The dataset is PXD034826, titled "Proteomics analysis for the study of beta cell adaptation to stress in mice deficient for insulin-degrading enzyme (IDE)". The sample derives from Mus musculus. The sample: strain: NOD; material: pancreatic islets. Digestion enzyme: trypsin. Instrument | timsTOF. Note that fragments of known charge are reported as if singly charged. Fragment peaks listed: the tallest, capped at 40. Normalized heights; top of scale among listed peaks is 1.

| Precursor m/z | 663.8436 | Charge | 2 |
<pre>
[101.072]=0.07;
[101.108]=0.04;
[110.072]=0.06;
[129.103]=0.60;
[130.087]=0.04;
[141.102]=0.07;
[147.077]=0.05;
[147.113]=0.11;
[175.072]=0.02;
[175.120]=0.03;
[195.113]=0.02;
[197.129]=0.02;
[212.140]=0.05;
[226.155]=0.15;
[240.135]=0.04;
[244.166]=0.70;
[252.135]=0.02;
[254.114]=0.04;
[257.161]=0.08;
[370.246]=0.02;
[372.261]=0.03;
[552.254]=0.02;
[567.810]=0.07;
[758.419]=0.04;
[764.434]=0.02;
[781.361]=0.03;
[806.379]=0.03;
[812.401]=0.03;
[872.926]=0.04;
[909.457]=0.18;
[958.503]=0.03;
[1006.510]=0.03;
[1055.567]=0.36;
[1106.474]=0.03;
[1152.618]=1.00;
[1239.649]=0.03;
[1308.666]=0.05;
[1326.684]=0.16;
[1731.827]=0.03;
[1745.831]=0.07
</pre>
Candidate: SSPPGHYTQKPK
Conf.: 99%
Chemical formula: C59H91N17O18
Calculated mass: 1325.6728 Da
Taxon: Mus musculus
Order not shown by the fragments: G5-H6, Y7-Q9
Identified fragments: 101.072 is Imm-Q | 101.108 is Imm-K | 110.072 is Imm-H | 129.103 is y1-H2O | 130.087 is y1-NH3 | 147.077 is a2 | 147.113 is y1 | 175.072 is b2 | 195.113 is int. PP | 226.155 is y2-H2O | 244.166 is y2 | 252.135 is int. PPG | 254.114 is b3-H2O | 257.161 is int. QK | 372.261 is y3 | 552.254 is int. PPGHY | 567.810 is y10-H2O²⁺ | 764.434 is y6 | 958.503 is y8 | 1055.567 is y9 | 1152.618 is y10 | 1239.649 is y11 | 1326.684 is prec